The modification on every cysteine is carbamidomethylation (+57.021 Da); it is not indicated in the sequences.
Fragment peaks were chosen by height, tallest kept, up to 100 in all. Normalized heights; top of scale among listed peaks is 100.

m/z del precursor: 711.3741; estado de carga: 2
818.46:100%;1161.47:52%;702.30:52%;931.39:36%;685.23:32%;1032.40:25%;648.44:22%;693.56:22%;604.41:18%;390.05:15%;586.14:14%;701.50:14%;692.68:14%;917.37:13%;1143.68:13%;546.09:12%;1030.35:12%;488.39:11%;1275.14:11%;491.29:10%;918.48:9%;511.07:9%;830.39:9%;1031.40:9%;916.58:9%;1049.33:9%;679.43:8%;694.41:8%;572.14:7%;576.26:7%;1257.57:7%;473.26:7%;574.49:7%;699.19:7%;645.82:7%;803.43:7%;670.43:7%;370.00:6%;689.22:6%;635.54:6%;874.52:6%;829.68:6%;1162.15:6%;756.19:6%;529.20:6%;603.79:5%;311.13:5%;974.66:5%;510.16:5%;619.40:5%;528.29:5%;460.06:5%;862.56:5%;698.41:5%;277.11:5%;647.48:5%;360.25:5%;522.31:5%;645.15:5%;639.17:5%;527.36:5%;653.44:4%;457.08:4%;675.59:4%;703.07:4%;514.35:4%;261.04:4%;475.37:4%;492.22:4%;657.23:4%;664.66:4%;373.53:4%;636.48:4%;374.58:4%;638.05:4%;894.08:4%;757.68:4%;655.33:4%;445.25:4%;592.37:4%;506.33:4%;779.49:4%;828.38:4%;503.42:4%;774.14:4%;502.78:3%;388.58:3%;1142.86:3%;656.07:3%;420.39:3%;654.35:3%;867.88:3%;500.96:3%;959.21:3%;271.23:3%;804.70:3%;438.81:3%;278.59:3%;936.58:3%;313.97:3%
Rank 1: LM[+15.9949]ETIVACDIIK (prob. 99%)
PTMs: oxidation on M2 | Formula: C61H108N14O20S2 | Share of listed intensity explained: 50% | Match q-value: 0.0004 | Measured neutral mass: 1420.734 Da | Order taken from the database: L1-M2, V6-A7, I10-K12
Assignments: 488.39: y4, 648.44: y5, 818.46: y7, 931.39: y8, 1032.40: y9, 1161.47: y10, 261.04: b2, 390.05: b3, 491.29: b4, 604.41: b5, 1049.33: b9, 1143.68: y10-H2O, 473.26: b4-H2O, 586.14: b5-H2O, 685.23: b6-H2O, 916.58: b8-H2O, 1257.57: b11-H2O, 576.26: a5, 702.30: precursor-H2O++, 492.22: b4 isotope

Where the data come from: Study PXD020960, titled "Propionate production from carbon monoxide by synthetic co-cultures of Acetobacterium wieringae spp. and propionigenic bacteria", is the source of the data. Species listed for the study: Acetobacterium wieringae and Anaerotignum neopropionicum DSM 3847. Conditions of this sample: strain: Acetobacterium wieringae strain JM + Anaerotignum neopropionicum DSM 3847; material: cell pellet; treatment: carbon monoxide with 20 mM acetate; medium: basal medium with 1 mM formate, 0.1 g/L yeast extract, 20 mM acetate, CO/N2/CO2 (50:30:20) headspace; time: day 15; extract: SDS lysate, in-gel trypsin digest; fraction: gel slice 1. Peptides were produced with trypsin as the protease. Acquired on LTQ Orbitrap with CID. Fragment masses are of low resolution, good to about 0.5 m/z.